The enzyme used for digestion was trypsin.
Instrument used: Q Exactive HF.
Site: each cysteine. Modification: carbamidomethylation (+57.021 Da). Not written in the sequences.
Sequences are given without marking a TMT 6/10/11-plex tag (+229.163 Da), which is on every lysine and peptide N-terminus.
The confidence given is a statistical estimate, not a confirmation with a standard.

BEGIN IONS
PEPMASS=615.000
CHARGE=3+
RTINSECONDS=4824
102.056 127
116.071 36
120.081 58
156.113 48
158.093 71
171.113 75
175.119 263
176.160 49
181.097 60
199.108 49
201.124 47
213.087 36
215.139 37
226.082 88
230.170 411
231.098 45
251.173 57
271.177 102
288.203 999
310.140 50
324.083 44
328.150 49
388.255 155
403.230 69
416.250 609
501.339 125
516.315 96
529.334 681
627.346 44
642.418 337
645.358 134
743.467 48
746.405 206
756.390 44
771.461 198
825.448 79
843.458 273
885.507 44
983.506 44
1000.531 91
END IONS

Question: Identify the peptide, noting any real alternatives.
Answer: WILENDPTELDLR
Certainty: confident

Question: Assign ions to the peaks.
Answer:
| m/z | ion |
|---|---|
| 102.056 | Imm-E |
| 158.093 | y1-NH3 |
| 171.113 | int PT-CO |
| 175.119 | y1 |
| 181.097 | int PT-H2O |
| 199.108 | int PT |
| 213.087 | int DP |
| 230.170 | cleaved tag |
| 231.098 | int TE |
| 271.177 | y2-NH3 |
| 288.203 | y2 |
| 310.140 | int PTE-H2O |
| 328.150 | int PTE |
| 388.255 | a1 |
| 403.230 | y3 |
| 416.250 | b1 |
| 501.339 | a2 |
| 516.315 | y4 |
| 529.334 | b2 |
| 627.346 | y5-H2O |
| 642.418 | b3 |
| 645.358 | y5 |
| 743.467 | a4 |
| 746.405 | y6 |
| 771.461 | b4 |
| 825.448 | y7-H2O |
| 843.458 | y7 |
| 885.507 | b5 |
| 983.506 | b6-NH3 |
| 1000.531 | b6 |

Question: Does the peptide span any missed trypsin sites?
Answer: None present.